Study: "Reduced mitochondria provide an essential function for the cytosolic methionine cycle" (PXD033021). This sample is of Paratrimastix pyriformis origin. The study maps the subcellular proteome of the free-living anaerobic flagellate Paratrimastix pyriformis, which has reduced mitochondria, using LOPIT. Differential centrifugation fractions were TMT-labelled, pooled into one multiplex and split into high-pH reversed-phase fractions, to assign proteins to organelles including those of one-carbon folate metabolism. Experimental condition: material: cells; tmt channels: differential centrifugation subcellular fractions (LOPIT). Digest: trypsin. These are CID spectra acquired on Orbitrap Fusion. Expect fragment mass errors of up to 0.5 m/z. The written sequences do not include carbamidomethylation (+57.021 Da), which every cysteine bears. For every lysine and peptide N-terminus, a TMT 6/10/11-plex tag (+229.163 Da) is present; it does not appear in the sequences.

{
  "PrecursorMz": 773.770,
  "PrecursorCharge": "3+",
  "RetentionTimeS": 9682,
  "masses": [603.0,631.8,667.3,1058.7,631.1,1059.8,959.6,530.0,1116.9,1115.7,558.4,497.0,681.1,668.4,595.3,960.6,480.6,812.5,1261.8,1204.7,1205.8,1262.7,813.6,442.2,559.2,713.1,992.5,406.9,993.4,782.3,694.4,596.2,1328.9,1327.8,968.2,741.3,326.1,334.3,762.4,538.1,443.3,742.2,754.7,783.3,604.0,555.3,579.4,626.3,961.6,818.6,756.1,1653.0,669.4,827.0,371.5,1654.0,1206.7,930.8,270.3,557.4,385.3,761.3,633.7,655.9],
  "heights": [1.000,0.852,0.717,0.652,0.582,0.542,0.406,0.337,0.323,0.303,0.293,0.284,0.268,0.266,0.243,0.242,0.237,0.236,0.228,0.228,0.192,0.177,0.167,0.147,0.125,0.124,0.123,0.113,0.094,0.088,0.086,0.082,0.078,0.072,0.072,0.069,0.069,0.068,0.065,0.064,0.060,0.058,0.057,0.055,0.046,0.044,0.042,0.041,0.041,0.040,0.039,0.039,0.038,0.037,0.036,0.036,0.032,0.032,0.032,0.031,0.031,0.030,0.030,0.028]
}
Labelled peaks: y2-H2O (270.3); y6++ (334.3); y3 (385.3); b6++ (406.9); y4 or b2 (442.2); b7++ (480.6); y9++ (497.0); b8++ (530.0); b3 (555.3); b9++ (558.4); y11++ (603.0); b4 (626.3); y12++ (631.1); y6 (667.3); y6 M+1 (668.4); y13++ (681.1); b12++ (713.1); b5 (741.3); y14++ (754.7); y7 (782.3); y7 M+1 (783.3); b6 (812.5); b14++ (827.0); b7 (959.6); b7 M+1 (960.6); b17++ (968.2); y9 (992.5); y9 M+1 (993.4); b8 (1058.7); b8 M+1 (1059.8); b9 (1115.7); y11 (1204.7); y11 M+1 (1205.8); y12 (1261.8); y12 M+1 (1262.7); b11 (1327.8); b14 (1653.0); b14 M+1 (1654.0)
Likeliest peptide: LVLADAFVGPDPLDPQGPLR
Estimated probability: 0.99
Calculated monoisotopic mass: 2318.2837 Da
Bond coverage: 12 of 19
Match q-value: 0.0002
Taxon: Paratrimastix pyriformis
Order not shown by the fragments: L1-L3, P10-D11, P15-G17, P18-R20